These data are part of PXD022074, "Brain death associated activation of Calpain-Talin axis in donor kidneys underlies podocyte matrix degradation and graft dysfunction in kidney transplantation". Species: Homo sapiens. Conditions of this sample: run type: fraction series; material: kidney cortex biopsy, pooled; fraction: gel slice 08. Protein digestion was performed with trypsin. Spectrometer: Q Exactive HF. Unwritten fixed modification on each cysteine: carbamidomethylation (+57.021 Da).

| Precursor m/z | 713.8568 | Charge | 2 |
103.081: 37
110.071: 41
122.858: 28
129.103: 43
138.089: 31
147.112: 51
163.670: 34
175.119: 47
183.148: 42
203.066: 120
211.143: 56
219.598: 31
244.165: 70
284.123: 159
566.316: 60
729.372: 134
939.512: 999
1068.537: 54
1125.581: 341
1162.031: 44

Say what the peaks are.
m/z 175.12: y1
m/z 183.15: internal PL-CO
m/z 203.07: b2
m/z 211.14: internal PL
m/z 284.12: b3-H2O
m/z 566.32: y4
m/z 729.37: y5
m/z 939.51: y7
m/z 1068.54: y8
m/z 1125.58: y9

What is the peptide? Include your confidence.
1. DSVGEPLYMLFR - 99%

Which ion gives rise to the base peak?
Peak m/z 939.512 -> y7: the last 7 residues (PLYMLFR), charge 1+.